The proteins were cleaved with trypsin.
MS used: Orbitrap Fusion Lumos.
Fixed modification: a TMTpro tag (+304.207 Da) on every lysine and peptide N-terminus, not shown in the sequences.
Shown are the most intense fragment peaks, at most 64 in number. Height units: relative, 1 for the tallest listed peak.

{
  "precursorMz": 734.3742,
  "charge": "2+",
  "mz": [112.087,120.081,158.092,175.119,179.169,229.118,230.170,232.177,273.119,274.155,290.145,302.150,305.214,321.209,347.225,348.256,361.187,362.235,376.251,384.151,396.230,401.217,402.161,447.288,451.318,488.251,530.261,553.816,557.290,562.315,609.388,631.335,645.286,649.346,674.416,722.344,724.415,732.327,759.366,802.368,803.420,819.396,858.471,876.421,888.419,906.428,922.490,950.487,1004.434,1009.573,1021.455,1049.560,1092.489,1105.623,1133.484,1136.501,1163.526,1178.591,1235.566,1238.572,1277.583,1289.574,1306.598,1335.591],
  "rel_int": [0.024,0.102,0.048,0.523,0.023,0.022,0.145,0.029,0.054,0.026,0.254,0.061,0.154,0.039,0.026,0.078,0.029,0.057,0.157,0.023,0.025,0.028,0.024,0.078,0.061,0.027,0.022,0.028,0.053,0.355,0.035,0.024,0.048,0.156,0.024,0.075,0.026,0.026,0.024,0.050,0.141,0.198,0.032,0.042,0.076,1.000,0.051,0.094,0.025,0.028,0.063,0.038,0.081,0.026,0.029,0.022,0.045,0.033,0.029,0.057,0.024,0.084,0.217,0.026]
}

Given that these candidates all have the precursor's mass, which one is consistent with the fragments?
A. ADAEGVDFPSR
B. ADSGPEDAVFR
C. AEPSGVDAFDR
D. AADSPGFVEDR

The answer is D, AADSPGFVEDR. Counting the matched b and y ions gives 5 for A, 3 for B, 6 for C and 15 for D.

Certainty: 99%
Peaks accounted for: y1 +R (175.119); y2 +D (290.145); y6 (722.344); y7 +P (819.396); y8 +S (906.428); y9 +D (1021.455); y10 +A (1092.489); b1 +A (376.251); b2 +A (447.288); b3 +D (562.315); b4 +S (649.346); b6 +PG (803.420); b7 +F (950.487); b8 +V (1049.560); b9 +E (1178.591); y1-NH3 (158.092); y2-NH3 (273.119); y3-NH3 (402.161); y7-NH3 (802.368); y8-H2O (888.419); y9-NH3 (1004.434); b4-H2O (631.335); a1 (348.256); a7 (922.490); VE internal (229.118); PGF internal (302.150); PGFV internal (401.217); PGFVE internal (530.261); PGFVED internal (645.286); imm R-NH3 (112.087); imm F (120.081); whole tag (305.214)